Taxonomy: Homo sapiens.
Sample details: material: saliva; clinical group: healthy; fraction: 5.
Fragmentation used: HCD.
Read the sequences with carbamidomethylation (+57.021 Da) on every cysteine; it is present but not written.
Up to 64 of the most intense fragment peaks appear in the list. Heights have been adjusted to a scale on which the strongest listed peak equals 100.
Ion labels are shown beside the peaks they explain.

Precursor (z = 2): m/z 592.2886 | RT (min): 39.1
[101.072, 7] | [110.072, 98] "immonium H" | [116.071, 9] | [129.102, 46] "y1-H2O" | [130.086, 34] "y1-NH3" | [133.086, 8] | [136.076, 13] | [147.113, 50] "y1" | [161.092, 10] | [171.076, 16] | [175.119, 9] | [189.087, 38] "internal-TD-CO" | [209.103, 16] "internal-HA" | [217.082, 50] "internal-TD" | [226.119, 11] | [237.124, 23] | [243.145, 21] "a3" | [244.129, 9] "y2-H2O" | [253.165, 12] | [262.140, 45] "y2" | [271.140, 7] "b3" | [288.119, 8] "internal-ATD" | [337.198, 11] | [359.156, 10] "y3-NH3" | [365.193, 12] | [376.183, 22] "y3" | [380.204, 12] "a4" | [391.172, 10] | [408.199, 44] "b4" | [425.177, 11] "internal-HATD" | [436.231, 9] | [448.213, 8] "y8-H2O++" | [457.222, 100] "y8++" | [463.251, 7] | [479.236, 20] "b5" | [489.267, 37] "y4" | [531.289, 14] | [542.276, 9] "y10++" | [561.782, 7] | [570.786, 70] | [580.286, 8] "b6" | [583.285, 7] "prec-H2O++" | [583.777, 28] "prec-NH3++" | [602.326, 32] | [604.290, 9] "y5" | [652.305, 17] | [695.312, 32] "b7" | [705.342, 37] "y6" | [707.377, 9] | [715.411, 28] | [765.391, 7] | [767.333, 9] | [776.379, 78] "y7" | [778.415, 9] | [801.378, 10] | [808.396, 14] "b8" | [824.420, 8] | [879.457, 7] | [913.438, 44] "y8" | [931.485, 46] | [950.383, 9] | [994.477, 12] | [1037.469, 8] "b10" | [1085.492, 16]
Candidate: [Carbamyl]-GGIHATDLNDK, secure, 99%
Monoisotopic mass: 1182.5629 Da; Precursor error: -0.2 ppm; Backbone bonds with an ion: 9 of 10; Species: Homo sapiens; Observed mass: 1182.563 Da